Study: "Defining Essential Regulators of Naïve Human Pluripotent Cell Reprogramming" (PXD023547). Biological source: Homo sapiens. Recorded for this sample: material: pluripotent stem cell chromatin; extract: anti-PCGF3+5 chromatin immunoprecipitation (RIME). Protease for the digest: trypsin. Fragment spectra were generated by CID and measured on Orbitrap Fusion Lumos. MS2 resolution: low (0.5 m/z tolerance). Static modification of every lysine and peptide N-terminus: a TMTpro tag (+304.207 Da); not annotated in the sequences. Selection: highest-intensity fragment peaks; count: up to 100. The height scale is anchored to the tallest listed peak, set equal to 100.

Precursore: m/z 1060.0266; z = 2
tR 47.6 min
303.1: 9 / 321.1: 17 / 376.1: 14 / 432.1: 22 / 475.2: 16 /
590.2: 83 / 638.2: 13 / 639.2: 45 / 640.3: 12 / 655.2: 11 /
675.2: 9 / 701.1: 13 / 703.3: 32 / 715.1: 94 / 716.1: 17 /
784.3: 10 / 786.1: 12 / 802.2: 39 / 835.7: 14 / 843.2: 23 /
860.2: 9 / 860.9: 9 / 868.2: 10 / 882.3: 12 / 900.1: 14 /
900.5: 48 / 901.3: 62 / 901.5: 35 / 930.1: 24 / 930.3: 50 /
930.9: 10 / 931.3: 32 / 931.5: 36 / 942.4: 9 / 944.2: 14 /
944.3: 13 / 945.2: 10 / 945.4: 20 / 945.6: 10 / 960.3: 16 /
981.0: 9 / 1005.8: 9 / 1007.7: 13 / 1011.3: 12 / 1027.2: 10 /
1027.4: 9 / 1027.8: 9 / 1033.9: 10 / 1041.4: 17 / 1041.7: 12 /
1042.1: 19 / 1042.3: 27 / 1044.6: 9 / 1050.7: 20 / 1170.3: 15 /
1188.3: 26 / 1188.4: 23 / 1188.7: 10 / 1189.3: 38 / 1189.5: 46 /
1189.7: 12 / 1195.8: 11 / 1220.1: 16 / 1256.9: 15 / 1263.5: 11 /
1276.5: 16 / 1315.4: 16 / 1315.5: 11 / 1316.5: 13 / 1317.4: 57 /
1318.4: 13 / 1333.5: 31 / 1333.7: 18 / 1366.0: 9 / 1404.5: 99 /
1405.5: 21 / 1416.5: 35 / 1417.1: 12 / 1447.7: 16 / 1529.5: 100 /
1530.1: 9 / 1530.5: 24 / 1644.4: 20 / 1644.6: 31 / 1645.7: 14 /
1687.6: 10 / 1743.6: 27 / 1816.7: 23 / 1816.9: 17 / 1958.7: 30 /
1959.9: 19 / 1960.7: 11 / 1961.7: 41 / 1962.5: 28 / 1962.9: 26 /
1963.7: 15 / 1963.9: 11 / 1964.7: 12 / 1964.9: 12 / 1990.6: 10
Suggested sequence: AVDLVEEESGAPGEEQR
Confidence: confident
PTMs: only the fixed ones; Mass error: -0.7 ppm; Explained intensity: 48%; Backbone bonds with an ion: 12 of 16; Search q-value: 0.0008; Protein match: Pre-mRNA-splicing factor ATP-dependent RNA helicase DHX16 (DHX16, O60231); Precursor neutral mass: 2118.039 Da
Fragment matches: y_2+ = 303.1; y_3+ = 432.1; y_6+ = 715.1; y_7+ = 786.1; y_8+ = 843.2; y_9+ = 930.3; y_11+ = 1188.3; y_12+ = 1317.4; y_13+ = 1416.5; y_14+ = 1529.5; y_15+ = 1644.6; y_16+ = 1743.6; b_1+ = 376.1; b_2+ = 475.2; b_3+ = 590.2; b_4+ = 703.3; b_5+ = 802.2; b_8+ = 1189.5; b_9+ = 1276.5; b_10+ = 1333.5; b_11+ = 1404.5; b_14+ = 1687.6; b_15+ = 1816.7; y_11-H2O+ = 1170.3; b_5-H2O+ = 784.3; b_10-H2O+ = 1315.4; a_4+ = 675.2; b_7-H2O+ or y_10-NH3+ = 1042.3; precursor-H2O++ = 1050.7; y_6+ 13C = 716.1; y_12+ 13C = 1318.4; b_11+ 13C = 1405.5; y_15+ 13C = 1645.7